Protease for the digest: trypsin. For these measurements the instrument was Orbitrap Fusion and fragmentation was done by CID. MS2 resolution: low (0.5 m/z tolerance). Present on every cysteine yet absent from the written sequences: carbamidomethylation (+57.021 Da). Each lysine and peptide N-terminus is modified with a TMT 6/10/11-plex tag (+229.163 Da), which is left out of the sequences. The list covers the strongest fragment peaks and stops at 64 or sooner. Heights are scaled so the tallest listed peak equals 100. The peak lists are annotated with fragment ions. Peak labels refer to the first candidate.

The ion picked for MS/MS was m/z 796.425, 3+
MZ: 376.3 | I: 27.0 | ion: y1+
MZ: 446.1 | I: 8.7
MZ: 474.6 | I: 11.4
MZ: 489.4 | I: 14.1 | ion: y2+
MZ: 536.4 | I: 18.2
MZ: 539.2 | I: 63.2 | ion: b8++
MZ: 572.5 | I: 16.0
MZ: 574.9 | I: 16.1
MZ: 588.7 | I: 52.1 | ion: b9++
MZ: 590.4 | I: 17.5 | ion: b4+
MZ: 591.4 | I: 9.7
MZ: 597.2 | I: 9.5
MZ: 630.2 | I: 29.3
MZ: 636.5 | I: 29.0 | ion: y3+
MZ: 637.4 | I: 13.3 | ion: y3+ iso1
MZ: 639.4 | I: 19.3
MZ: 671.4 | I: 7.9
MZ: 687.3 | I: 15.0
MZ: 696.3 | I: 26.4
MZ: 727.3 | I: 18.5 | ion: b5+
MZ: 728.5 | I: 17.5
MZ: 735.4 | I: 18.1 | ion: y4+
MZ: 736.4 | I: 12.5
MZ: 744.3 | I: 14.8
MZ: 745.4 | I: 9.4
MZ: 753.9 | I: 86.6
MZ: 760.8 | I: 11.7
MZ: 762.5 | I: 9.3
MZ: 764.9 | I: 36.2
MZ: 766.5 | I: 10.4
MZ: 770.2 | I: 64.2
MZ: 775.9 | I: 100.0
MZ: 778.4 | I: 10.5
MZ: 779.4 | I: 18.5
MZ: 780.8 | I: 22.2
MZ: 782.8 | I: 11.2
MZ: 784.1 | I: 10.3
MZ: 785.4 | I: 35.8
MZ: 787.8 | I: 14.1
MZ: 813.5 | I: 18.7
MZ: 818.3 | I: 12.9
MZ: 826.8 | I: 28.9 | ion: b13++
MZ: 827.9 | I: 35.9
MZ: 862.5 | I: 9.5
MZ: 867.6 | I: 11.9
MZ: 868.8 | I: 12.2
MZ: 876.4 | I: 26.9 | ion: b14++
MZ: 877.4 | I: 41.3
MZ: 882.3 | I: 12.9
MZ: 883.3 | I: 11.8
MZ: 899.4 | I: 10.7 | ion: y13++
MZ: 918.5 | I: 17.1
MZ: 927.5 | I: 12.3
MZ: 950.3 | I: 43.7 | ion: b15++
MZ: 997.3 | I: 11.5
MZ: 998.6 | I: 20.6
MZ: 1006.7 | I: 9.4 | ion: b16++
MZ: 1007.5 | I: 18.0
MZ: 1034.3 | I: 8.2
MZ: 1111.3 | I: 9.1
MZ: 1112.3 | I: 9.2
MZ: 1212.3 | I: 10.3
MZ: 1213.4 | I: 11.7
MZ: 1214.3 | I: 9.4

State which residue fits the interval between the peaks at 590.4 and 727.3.
Spacing 136.9 -> histidine (H), residue mass 137.1.

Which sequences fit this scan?
GGFVHYGEVTNDFVM[+15.9949]LK
Est. probability: 99%

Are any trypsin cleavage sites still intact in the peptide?
Missed sites: 0.